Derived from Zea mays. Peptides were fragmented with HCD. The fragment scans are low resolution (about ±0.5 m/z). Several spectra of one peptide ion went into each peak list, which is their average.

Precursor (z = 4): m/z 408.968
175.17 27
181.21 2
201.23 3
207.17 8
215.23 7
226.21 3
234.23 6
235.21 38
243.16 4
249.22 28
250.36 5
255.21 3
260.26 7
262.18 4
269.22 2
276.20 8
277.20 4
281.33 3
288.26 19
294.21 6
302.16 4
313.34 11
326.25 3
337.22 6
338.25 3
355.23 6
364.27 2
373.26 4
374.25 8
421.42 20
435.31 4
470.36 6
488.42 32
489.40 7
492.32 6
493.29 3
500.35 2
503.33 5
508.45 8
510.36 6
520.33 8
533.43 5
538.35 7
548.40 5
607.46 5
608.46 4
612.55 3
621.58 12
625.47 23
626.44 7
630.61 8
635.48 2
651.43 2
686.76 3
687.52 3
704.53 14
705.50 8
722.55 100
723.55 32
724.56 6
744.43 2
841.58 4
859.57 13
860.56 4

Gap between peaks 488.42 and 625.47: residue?
Taking the difference yields 137.05, in agreement with histidine (H), residue mass 137.06.

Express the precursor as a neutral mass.
In daltons, 1631.843, from (m/z − 1.00728) × 4.

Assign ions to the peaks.
175.17 y1; 243.16 b2-18; 288.26 y2; 313.34 y5^2+; 374.25 b3; 421.42 y7-18^2+; 470.36 y4-18; 488.42 y4; 489.40 y4 13C; 503.33 b4; 508.45 y9^2+; 607.46 y5-18; 621.58 y11-18^2+; 625.47 y5; 626.44 y5 13C; 704.53 y6-18; 722.55 y6; 723.55 y6 13C; 859.57 y7; 860.56 y7 13C

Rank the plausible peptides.
#1 PYIEDGVHPHSLIR [0.99]

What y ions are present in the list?
y1, y2, y4, y5, y6, y7 and y9.

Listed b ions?
b3 and b4.